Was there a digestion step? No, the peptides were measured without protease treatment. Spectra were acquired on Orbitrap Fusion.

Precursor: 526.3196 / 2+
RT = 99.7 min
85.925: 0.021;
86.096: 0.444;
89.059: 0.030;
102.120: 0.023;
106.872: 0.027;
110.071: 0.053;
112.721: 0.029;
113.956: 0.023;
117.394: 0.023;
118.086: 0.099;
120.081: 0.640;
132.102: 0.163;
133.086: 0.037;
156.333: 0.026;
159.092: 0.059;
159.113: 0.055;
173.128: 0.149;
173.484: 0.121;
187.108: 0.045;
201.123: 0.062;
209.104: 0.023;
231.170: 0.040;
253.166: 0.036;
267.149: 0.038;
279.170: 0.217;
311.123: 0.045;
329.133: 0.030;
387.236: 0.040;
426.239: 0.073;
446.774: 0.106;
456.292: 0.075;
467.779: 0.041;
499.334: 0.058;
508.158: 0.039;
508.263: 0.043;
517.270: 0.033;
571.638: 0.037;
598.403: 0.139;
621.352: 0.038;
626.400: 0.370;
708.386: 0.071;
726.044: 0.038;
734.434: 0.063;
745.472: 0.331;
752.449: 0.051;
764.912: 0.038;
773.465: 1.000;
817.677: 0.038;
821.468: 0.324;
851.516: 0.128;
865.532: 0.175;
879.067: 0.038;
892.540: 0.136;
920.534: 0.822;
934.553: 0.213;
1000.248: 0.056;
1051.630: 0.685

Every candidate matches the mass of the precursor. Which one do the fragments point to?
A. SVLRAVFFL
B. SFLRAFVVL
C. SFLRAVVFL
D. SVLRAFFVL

Answer A: SVLRAVFFL.

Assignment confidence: firm
Assignments: 132.102: y1; 279.170: y2; 426.239: y3; 752.449: y6; 865.532: y7; 187.108: b2; 456.292: b4; 626.400: b6; 773.465: b7; 387.236: b7(2+); 920.534: b8; 159.113: a2; 598.403: a6; 745.472: a7; 892.540: a8; 1051.630: precursor; 86.096: imm L/I; 120.081: imm F